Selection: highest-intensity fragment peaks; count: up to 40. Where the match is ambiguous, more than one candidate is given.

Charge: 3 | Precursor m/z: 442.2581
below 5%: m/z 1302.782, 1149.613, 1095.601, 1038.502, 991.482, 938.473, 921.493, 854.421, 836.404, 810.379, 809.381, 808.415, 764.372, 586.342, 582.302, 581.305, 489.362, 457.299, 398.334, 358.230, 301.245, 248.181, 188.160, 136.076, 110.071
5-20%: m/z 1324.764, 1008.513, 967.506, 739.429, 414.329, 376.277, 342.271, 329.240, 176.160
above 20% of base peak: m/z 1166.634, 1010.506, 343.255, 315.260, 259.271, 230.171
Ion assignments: no ion series assigned
First choice: not identified
Measured neutral mass: 1323.752 Da

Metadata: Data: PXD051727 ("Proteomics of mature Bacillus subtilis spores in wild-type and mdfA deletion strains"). Sample organism: Bacillus subtilis PY79. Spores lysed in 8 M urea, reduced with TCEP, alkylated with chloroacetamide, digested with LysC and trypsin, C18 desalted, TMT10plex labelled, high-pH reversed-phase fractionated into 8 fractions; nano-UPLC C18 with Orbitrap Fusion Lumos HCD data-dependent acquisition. The sample: strain: PY79; material: mature spores; extract: high pH reversed-phase peptide fraction; fraction: 4. The sample was digested using trypsin.